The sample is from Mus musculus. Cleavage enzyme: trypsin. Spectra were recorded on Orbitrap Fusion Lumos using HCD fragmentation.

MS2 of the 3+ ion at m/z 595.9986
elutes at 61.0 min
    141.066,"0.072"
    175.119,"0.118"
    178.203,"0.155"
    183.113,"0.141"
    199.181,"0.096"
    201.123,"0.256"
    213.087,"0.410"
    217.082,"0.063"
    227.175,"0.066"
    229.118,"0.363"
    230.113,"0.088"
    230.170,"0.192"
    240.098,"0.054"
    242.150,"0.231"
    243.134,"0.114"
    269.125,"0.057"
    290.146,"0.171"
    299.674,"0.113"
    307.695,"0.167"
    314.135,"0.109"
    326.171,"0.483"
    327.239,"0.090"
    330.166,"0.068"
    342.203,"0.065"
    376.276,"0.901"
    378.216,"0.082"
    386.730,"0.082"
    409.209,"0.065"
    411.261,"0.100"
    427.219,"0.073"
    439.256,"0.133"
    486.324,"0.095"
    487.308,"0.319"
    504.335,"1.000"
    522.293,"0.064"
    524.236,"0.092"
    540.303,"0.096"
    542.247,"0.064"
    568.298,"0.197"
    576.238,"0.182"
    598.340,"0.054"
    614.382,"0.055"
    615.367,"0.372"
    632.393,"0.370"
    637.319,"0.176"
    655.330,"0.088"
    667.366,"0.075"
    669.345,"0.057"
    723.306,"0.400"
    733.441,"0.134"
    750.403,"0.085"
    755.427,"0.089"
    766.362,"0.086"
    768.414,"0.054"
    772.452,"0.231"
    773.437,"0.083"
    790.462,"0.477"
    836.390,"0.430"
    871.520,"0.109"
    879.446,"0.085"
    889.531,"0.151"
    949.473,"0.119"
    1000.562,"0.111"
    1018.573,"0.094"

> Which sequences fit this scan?
LDTPDLLEVGTQQK(+229.16), firm, 99%

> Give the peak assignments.
  376.276 y1
  504.335 y2
  632.393 y3
  733.441 y4
  790.462 y5
  889.531 y6
  1018.573 y7
  229.118 b2
  330.166 b3
  427.219 b4
  542.247 b5
  655.330 b6
  768.414 b7
  486.324 y2-H2O
  487.308 y2-NH3
  614.382 y3-H2O
  615.367 y3-NH3
  772.452 y5-H2O
  773.437 y5-NH3
  386.730 y5-H2O^2+
  871.520 y6-H2O
  1000.562 y7-H2O
  409.209 b4-H2O
  524.236 b5-H2O
  637.319 b6-H2O
  750.403 b7-H2O
  879.446 b8-H2O
  201.123 a2
  199.181 internal LL-CO
  213.087 internal PD
  217.082 internal DT
  227.175 internal LL
  230.113 internal TQ
  243.134 internal LE
  314.135 internal DTP
  326.171 internal PDL
  342.203 internal DLL
  439.256 internal PDLL
  568.298 internal PDLLE
  667.366 internal PDLLEV
  230.170 cleaved tag

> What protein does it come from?
Intercellular adhesion molecule 1 (Icam1, P13597), residues 223 to 236.